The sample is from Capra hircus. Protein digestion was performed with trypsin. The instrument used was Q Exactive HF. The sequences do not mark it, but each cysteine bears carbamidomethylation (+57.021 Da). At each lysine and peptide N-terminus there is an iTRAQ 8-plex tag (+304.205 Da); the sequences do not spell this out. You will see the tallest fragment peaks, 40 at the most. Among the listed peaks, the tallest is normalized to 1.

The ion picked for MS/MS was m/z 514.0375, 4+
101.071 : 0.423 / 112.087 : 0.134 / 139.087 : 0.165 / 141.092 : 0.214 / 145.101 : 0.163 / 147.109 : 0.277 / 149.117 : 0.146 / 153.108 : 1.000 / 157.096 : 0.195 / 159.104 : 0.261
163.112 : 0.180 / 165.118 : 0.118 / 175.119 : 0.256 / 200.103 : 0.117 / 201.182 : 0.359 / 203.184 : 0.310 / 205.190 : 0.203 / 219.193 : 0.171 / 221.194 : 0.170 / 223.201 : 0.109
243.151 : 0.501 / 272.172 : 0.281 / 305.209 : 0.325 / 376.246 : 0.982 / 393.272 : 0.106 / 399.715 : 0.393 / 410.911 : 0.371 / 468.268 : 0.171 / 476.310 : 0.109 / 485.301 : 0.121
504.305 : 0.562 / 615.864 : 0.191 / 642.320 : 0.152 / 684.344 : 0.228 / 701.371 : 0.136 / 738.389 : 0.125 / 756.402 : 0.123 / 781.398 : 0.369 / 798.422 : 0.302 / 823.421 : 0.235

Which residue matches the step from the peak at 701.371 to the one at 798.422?
The observed gap, 97.051, agrees with the residue mass of proline (P), 97.053.

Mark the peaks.
175.12 → y1
272.17 → y2
485.30 → y4
243.15 → y4++
701.37 → y6
798.42 → y7
399.72 → y7++
615.86 → y8++
410.91 → y8+++
468.27 → y10+++
376.25 → b1
504.31 → b2
823.42 → b5
684.34 → y6-NH3
781.40 → y7-NH3
476.31 → a2
101.07 → Imm-Q
112.09 → Imm-R-NH3

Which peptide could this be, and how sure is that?
AQFGDKPSEGRPR - 99%